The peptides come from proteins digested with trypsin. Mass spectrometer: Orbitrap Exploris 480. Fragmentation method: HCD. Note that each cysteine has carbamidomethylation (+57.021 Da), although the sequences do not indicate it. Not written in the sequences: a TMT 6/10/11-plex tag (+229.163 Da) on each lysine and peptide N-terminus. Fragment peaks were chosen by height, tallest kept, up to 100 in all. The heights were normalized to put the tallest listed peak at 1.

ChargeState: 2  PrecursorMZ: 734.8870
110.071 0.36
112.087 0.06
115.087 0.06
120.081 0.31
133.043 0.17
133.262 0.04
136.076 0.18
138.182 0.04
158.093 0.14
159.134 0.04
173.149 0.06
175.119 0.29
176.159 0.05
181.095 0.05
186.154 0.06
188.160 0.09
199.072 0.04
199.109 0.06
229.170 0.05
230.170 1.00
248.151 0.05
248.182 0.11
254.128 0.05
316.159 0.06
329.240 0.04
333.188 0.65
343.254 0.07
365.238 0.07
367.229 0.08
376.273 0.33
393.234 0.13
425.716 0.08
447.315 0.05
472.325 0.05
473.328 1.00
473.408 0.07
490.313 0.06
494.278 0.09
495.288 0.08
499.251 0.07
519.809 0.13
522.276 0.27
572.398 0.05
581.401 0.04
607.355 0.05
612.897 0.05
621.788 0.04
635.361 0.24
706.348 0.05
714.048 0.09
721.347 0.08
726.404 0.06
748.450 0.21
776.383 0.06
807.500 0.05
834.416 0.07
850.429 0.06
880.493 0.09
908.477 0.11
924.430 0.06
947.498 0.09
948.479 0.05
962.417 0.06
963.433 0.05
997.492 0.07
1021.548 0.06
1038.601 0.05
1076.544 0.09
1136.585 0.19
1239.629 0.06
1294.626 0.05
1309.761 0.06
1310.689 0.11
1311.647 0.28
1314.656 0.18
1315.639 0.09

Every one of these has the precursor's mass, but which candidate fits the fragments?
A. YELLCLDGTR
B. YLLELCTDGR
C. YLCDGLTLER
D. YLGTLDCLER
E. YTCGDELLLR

Best fit: A

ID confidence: 99%
Assignments:
112.087,R-NH3 immonium
133.043,C(cam) immonium
136.076,Y immonium
158.093,y1-NH3+
175.119,y1+
230.170,tag ion
316.159,y3-NH3+
333.188,y3+
365.238,a1+
393.234,b1+
494.278,a2+
522.276,b2+
635.361,b3+
748.450,b4+
834.416,y7+
908.477,b5+
947.498,y8+
1021.548,b6+
1076.544,y9+
1136.585,b7+